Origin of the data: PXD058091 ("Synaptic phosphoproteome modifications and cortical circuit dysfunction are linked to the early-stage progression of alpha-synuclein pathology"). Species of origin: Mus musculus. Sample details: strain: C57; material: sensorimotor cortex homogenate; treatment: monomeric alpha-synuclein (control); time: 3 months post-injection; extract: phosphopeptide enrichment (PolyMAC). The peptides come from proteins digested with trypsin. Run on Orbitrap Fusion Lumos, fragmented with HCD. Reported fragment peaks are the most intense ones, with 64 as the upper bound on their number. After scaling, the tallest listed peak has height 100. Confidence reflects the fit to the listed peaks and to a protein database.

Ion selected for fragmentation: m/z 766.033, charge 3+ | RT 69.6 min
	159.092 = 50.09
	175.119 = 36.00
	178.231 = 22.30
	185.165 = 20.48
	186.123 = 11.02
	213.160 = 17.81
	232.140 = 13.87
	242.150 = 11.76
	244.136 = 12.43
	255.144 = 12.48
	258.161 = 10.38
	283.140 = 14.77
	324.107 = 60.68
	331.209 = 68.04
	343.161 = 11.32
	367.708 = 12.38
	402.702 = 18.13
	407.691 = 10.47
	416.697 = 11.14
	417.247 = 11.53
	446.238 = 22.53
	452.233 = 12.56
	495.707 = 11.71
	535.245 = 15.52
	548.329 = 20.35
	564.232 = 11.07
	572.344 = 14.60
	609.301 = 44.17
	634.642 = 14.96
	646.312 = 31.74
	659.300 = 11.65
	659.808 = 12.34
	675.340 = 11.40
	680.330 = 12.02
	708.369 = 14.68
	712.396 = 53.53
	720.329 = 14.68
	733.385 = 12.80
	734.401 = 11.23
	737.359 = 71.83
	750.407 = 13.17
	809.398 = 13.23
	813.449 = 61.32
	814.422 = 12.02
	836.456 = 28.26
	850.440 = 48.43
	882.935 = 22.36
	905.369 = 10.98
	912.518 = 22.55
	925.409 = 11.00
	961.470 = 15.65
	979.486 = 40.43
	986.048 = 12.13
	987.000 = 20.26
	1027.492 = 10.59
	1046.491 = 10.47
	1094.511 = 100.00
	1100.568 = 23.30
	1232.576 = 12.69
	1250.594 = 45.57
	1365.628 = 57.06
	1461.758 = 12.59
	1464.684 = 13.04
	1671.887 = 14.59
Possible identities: {"RS(+79.97)PPKWVDGVDEIQYDVGR": 0.99}
Matched intensity: 60%; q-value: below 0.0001; Order not shown by the fragments: R1-S2, P3-K5, G9-V10
Assigned peaks:
ion	m/z
W immonium	159.092
y1	175.119
y2	232.140
internal IQ	242.150
b2	324.107
y3	331.209
b6-98(2+)	367.708
b6-18(2+)	407.691
b6(2+)	416.697
b7-98(2+)	417.247
y4	446.238
b5-98	548.329
y5	609.301
b5	646.312
b11(2+)	659.300
b11(2+) isotope	659.808
y6-17	720.329
b6-98	734.401
y6	737.359
y7	850.440
y8-18	961.470
y8	979.486
y17(2+)	987.000
b8	1046.491
y9	1094.511
y11-18	1232.576
y11	1250.594
y12	1365.628
b13-98	1461.758
y13	1464.684